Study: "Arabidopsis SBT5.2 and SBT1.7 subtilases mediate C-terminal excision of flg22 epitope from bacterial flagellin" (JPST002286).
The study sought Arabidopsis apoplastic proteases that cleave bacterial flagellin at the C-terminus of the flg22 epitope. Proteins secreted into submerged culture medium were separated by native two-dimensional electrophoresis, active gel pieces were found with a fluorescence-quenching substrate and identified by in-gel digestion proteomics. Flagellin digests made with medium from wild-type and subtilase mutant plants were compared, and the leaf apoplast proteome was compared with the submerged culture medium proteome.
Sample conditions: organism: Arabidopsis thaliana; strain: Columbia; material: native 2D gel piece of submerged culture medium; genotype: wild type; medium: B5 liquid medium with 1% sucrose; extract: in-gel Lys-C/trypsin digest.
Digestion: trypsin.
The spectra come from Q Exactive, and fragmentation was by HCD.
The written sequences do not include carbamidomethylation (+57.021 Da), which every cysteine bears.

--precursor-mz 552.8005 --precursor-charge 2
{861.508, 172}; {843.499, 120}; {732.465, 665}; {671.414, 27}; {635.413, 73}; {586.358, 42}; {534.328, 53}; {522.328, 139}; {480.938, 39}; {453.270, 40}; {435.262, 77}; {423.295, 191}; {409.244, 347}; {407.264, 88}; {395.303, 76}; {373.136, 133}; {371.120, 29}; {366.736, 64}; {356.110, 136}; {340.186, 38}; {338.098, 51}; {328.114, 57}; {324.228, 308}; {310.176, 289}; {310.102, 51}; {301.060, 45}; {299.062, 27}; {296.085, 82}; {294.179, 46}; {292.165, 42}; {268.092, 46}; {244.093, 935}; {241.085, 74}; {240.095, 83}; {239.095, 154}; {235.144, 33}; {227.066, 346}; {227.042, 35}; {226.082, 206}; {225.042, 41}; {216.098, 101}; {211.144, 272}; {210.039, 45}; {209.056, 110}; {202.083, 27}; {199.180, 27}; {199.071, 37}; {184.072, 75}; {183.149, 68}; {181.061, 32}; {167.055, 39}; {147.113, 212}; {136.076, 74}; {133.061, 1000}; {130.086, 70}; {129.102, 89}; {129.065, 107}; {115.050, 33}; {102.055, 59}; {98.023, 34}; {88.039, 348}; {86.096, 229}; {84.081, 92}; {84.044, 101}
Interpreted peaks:
- 244.09: b2
- 732.47: y6
- 88.04: a1
- 409.24: y3
- 227.07: b2-NH3
- 324.23: PLI internal
- 310.18: y2
- 211.14: PL internal
- 86.10: Imm-L/I
- 147.11: y1
- 226.08: b2-H2O
- 423.30: PLIV internal
- 861.51: y7
- 522.33: y4
- 356.11: b3-NH3
- 373.14: b3
- 843.50: y7-H2O
- 84.04: Imm-E-H2O
- 216.10: a2
- 84.08: Imm-K-NH3
- 129.10: y1-H2O
- 136.08: Imm-Y
- 635.41: y5
- 130.09: y1-NH3
- 183.15: PL-CO internal
- 366.74: y6++
- 102.06: Imm-E
- 292.17: y2-H2O
- 586.36: PLIVY internal
- 453.27: EPLI internal
- 340.19: EPL internal
Interpretation: DQEPLIVYK
Probability: 0.99
Modifications: none | Elemental formula: C51H81N11O16 | Error: +0.2 ppm | Explained intensity: 68% | Observed mass: 1103.586 Da | Order not shown by the fragments: D1-Q2